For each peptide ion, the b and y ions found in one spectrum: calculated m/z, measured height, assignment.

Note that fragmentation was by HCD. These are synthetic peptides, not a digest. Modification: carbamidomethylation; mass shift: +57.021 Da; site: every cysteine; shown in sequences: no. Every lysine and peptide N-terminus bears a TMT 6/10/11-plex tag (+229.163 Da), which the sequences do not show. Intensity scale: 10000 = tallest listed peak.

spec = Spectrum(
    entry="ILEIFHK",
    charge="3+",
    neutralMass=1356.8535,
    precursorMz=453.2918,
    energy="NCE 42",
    peakList=[(257.1710, 4399, "y2^2"), (330.7052, 400, "y3^2"), (343.2543, 4099, "b1"), (376.2757, 7900, "y1"), (456.3383, 4399, "b2"), (513.3347, 3601, "y2"), (585.3809, 10000, "b3"), (660.4031, 900, "y3"), (698.4650, 1500, "b4"), (845.5334, 200, "b5")]
)

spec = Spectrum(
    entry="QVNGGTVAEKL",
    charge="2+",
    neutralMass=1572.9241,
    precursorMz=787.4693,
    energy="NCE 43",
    peakList=[(132.1019, 200, "y1"), (358.2288, 10000, "b1"), (457.2972, 2200, "b2"), (489.3598, 2700, "y2"), (571.3401, 1500, "b3"), (618.4024, 1400, "y3"), (628.3616, 1000, "b4"), (685.3831, 1200, "b5"), (689.4395, 1801, "y4"), (786.4307, 1700, "b6"), (788.5079, 400, "y5"), (885.4991, 800, "b7"), (889.5556, 300, "y6"), (946.5771, 300, "y7"), (956.5363, 800, "b8"), (1003.5985, 600, "y8"), (1085.5789, 500, "b9"), (1117.6415, 400, "y9"), (1216.7098, 300, "y10")]
)

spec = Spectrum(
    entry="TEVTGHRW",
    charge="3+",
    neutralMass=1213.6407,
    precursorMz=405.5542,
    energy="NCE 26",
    peakList=[(249.6322, 1100, "y3^2"), (278.1429, 1200, "y4^2"), (328.6668, 1700, "y5^2"), (331.2179, 600, "b1"), (361.1983, 700, "y2"), (378.2010, 300, "y6^2"), (460.2605, 10000, "b2"), (498.2572, 1700, "y3"), (505.7827, 500, "b7^2"), (555.2786, 7002, "y4"), (559.3289, 5400, "b3"), (656.3263, 5000, "y5"), (660.3766, 500, "b4"), (717.3980, 500, "b5"), (755.3947, 200, "y6")]
)

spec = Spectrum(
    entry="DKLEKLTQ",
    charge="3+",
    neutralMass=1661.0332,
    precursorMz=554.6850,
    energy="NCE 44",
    peakList=[(147.0764, 4800, "y1"), (248.1241, 2700, "y2"), (345.1971, 10000, "b1"), (351.7312, 2700, "b2^2"), (408.2732, 1700, "b3^2"), (472.7945, 4900, "b4^2"), (651.4235, 200, "b5^2"), (659.4290, 2000, "y7^2"), (702.4550, 1000, "b2"), (718.4661, 1200, "y4"), (815.5391, 500, "b3"), (847.5087, 600, "y5"), (944.5817, 1200, "b4"), (960.5927, 800, "y6")]
)

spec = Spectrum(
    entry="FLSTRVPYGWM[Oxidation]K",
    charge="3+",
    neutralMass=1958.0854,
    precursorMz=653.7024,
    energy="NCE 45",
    peakList=[(376.2757, 9634, "y1"), (377.2386, 10000, "b1"), (417.7554, 6221, "b5^2"), (490.3227, 7803, "b2"), (515.8160, 610, "b7^2"), (523.3112, 610, "y2"), (577.3547, 5977, "b3"), (625.8584, 732, "b9^2"), (678.4024, 3538, "b4"), (834.5035, 1219, "b5"), (1382.7452, 975, "y9"), (1582.8613, 2073, "y11"), (1583.8242, 2073, "b11")]
)